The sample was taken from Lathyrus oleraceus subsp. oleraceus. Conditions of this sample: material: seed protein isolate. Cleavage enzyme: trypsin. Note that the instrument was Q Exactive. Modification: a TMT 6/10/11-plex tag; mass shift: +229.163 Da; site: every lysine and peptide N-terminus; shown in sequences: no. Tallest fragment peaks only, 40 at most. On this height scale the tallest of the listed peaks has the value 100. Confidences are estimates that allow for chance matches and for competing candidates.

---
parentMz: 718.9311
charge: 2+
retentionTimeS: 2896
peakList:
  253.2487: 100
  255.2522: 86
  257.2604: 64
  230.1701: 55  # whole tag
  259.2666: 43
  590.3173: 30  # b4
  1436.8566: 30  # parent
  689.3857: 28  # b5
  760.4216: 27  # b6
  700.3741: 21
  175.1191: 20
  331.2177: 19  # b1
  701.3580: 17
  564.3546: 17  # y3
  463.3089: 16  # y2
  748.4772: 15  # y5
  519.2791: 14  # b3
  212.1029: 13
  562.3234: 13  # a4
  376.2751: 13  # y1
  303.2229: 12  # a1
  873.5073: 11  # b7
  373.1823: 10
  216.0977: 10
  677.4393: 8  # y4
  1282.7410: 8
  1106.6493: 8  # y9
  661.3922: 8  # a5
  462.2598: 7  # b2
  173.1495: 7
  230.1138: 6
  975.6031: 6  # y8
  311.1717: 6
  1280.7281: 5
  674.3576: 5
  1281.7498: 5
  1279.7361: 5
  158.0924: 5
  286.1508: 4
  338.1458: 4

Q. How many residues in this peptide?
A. 10 residues in total.

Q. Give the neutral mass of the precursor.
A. Neutral mass: 1435.848 Da; formula: (m/z − 1.00728) × 2.

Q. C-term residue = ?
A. K, lysine.

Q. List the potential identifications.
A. TMGAVALTSK
Confidence: 0.99

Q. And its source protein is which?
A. acetylornithine transaminase (KIW84_034826, A0A9D5B529, Pisum sativum), residues 207 to 216.